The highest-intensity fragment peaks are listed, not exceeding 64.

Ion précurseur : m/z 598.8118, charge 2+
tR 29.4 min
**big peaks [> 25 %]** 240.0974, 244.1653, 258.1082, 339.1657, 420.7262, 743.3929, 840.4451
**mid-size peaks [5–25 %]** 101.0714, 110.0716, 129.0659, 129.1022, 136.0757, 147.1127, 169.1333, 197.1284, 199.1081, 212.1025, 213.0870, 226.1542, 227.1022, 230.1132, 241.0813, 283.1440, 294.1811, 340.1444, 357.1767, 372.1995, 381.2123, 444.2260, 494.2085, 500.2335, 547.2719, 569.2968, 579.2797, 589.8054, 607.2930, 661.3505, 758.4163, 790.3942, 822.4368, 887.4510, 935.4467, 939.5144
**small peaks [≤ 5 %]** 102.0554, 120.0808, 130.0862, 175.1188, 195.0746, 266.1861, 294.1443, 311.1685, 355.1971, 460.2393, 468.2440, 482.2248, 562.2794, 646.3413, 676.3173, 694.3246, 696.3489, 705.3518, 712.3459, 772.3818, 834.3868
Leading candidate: QEVPPVSSEPK
Match confidence: confident, 99%
Molecular formula: C52H85N13O19; Calculated monoisotopic mass: 1195.6085 Da; Precursor mass error: +0.5 ppm; Intensity explained: 74%; Bonds covered: 8 of 10; Measured neutral mass: 1195.609 Da; Residues the ladder does not order: Q1-E2, S8-E9
Ions assigned:
* 147.1127 = y1
* 244.1653 = y2
* 460.2393 = y4
* 547.2719 = y5
* 646.3413 = y6
* 743.3929 = y7
* 372.1995 = y7 2+
* 840.4451 = y8
* 420.7262 = y8 2+
* 939.5144 = y9
* 258.1082 = b2
* 357.1767 = b3
* 129.1022 = y1-H2O
* 130.0862 = y1-NH3
* 226.1542 = y2-H2O
* 355.1971 = y3-H2O
* 822.4368 = y8-H2O
* 240.0974 = b2-H2O
* 241.0813 = b2-NH3
* 339.1657 = b3-H2O
* 935.4467 = b9-H2O
* 101.0714 = a1
* 230.1132 = a2
* 589.8054 = p-H2O 2+
* 169.1333 = int. VP-CO
* 197.1284 = int. VP
* 199.1081 = int. EP-CO
* 227.1022 = int. EP
* 294.1811 = int. VPP
* 381.2123 = int. PPVS
* 468.2440 = int. PPVSS
* 500.2335 = int. PVSSE
* 102.0554 = imm(E)

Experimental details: Species: Drosophila melanogaster. Digestion of the proteins employed trypsin. Mass spectrometer Q Exactive, fragmentation HCD.